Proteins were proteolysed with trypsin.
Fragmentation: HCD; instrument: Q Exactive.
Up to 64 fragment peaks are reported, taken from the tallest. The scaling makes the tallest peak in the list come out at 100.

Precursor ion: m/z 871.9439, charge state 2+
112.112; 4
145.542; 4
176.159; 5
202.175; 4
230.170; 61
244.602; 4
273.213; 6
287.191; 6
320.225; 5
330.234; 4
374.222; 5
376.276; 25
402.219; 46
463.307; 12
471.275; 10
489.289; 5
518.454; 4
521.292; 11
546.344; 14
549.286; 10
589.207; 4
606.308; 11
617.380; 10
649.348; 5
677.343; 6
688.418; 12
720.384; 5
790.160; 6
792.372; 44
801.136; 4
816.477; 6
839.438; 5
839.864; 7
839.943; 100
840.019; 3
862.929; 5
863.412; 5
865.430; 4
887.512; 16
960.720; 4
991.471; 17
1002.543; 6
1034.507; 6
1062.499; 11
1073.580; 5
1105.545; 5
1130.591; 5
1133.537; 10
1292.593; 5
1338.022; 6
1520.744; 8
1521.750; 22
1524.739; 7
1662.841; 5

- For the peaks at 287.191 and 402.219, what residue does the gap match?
  The peaks are 115.028 apart, matching aspartate (D) with residue mass 115.027.

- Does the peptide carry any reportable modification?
  Yep: a TMT 6/10/11-plex tag on the N-terminus, oxidation on M11 and a TMT 6/10/11-plex tag on K13.

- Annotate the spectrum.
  {"376.276": "y1", "463.307": "y2", "287.191": "b1", "402.219": "b2", "549.286": "b3", "606.308": "b4", "677.343": "b5", "792.372": "b6", "863.412": "b7", "991.471": "b8", "1062.499": "b9", "1133.537": "b10", "546.344": "y3-CH4SO", "617.380": "y4-CH4SO", "688.418": "y5-CH4SO", "816.477": "y6-CH4SO", "887.512": "y7-CH4SO", "1002.543": "y8-CH4SO", "1073.580": "y9-CH4SO", "374.222": "a2", "521.292": "a3", "649.348": "a5", "1034.507": "a9", "1105.545": "a10", "839.943": "p-CH4SO 2+", "862.929": "p-H2O 2+", "230.170": "tag ion"}

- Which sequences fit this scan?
  [+229.1629]-GDFGADAQAAM[+15.9949]SK[+229.1629]
Assignment confidence: near certain

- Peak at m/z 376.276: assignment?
  The signal at m/z 376.276 is annotated y1: the last residue (K), charge 1+.

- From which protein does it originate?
  Myoglobin (MB, P02170), residues 122 to 134.

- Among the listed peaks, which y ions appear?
  y1 and y2.